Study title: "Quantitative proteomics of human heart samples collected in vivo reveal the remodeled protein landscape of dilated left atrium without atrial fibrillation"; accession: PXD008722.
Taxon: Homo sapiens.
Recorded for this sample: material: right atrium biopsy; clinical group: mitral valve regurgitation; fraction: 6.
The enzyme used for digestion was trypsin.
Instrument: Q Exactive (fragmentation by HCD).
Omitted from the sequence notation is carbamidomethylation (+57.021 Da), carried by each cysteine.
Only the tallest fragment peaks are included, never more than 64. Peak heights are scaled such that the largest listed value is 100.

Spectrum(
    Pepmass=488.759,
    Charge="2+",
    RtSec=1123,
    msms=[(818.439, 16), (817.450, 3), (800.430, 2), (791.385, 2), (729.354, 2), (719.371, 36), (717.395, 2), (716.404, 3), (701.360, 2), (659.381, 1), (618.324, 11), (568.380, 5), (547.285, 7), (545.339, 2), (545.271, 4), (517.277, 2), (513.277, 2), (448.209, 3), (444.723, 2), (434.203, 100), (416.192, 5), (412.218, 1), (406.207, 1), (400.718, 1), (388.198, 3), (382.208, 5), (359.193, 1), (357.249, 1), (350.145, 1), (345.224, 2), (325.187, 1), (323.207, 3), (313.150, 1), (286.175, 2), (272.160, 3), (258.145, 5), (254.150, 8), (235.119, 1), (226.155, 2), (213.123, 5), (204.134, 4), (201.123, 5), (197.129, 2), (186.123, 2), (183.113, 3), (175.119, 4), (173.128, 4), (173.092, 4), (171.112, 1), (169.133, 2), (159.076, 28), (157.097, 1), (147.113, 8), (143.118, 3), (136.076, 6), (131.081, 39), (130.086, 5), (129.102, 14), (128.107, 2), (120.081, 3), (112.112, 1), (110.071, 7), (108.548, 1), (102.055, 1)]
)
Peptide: SATGN[+0.9840]SILGR
Chance of being right: 50%
Measured neutral mass: 975.503 Da
Annotated peaks: y1+ (175.119) | y3+ (345.224) | y5+ (545.339) | y7+ (717.395) | y7++ (359.193) | y8+ (818.439) | b2+ (159.076) | y8-H2O+ (800.430) | y8-H2O++ (400.718) | a2+ (131.081)